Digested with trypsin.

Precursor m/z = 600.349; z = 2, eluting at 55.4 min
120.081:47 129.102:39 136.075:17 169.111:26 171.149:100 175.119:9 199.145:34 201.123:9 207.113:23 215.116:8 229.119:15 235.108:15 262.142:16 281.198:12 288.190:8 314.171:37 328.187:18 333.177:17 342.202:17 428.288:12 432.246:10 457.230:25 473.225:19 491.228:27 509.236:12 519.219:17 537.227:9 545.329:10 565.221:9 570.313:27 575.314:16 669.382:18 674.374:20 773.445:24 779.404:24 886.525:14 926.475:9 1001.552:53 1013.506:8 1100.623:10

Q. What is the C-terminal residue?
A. Asparagine (N).

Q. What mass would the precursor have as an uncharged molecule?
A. 1198.683 Da, found by subtracting 1.00728 from the m/z and multiplying the difference by 2.

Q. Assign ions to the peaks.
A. 262.142 [y2]; 333.177 [y3]; 432.246 [y4]; 545.329 [y5]; 674.374 [y6]; 773.445 [y7]; 886.525 [y8]; 1001.552 [y9]; 1100.623 [y10]; 199.145 [b2]; 314.171 [b3]; 171.149 [a2]; 201.123 [int(DL-CO)]; 229.119 [int(DL)]; 328.187 [int(VDL)]; 342.202 [int(LVE)]; 457.230 [int(DLVE)]

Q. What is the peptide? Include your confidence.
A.
#1 VVDLVELVAKN[Deamidated]	0.99

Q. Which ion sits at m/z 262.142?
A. m/z 262.142, ion y2, the last 2 residues (KN), charge 1+.

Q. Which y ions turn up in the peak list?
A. y2, y3, y4, y5, y6, y7, y8, y9 and y10.